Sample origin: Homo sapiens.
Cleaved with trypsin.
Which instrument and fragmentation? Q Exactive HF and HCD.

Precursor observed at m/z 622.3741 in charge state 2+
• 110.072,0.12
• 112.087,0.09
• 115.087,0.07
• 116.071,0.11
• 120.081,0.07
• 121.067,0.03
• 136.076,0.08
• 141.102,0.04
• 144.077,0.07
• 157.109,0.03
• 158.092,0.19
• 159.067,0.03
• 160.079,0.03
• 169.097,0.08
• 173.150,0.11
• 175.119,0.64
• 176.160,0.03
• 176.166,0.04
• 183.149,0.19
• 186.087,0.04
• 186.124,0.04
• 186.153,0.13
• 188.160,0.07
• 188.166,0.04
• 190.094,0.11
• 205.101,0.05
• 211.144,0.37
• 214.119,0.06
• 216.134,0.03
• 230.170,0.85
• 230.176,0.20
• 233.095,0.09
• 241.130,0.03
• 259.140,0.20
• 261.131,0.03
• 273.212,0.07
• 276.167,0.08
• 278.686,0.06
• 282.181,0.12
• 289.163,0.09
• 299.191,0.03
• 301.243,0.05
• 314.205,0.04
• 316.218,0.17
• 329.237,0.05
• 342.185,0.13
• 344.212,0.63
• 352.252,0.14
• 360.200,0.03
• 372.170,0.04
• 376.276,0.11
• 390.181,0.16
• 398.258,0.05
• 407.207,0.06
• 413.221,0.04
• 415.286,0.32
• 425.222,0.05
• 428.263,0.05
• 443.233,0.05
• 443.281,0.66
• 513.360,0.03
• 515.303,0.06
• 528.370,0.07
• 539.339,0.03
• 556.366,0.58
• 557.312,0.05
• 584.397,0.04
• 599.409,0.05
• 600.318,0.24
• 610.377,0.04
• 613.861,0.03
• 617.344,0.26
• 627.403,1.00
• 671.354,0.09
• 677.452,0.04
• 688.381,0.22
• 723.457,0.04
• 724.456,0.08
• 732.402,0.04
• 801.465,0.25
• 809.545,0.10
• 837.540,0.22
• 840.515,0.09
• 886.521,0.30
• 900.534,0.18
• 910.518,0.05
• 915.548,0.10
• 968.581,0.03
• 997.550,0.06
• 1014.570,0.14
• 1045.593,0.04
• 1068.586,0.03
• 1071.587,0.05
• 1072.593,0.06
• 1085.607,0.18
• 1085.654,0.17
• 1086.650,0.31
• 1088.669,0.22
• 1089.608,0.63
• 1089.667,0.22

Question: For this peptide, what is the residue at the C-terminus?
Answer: Arginine, i.e. R.

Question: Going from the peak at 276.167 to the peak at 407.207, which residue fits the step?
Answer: The gap amounts to 131.040; the matching residue is methionine (M) at residue mass 131.040.

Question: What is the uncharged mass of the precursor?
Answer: It comes to 1242.734 Da, via (m/z − 1.00728) × 2.

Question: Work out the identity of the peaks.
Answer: 175.119 y1 +R; 276.167 y2 +T; 407.207 y3 +M; 617.344 y5 +PL; 688.381 y6 +A; 801.465 y7 +I; 900.534 y8 +V; 344.212 b1 +(tmt)-N; 443.281 b2 +V; 556.366 b3 +I; 627.403 b4 +A; 724.456 b5 +P; 837.540 b6 +L; 968.581 b7 +M; 157.109 y1-H2O; 158.092 y1-NH3; 259.140 y2-NH3; 390.181 y3-NH3; 600.318 y5-NH3; 671.354 y6-NH3; 539.339 b3-NH3; 610.377 b4-NH3; 316.218 a1; 415.286 a2; 528.370 a3; 599.409 a4; 809.545 a6; 613.861 p-NH3^2+; 141.102 int. AP-CO; 169.097 int. AP; 183.149 int. PL-CO; 205.101 int. MT-CO; 211.144 int. PL; 233.095 int. MT; 282.181 int. IAP; 342.185 int. PLM; 413.221 int. APLM; 443.233 int. PLMT; 112.087 immonium R-NH3; 230.170 tag ion

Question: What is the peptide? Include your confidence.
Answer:
- (tmt)-NVIAPLMTR | very high

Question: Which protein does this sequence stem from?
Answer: Procollagen-lysine,2-oxoglutarate 5-dioxygenase 1 (PLOD1, Q02809), residues 402 to 410.

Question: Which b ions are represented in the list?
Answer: b1, b2, b3, b4, b5, b6 and b7.

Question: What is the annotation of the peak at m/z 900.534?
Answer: The identity of the m/z 900.534 peak is y8: the last 8 residues (VIAPLMTR), charge 1+.

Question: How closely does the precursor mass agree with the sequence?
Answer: By calculation the m/z is 622.3733, which means an error of +1.2 ppm.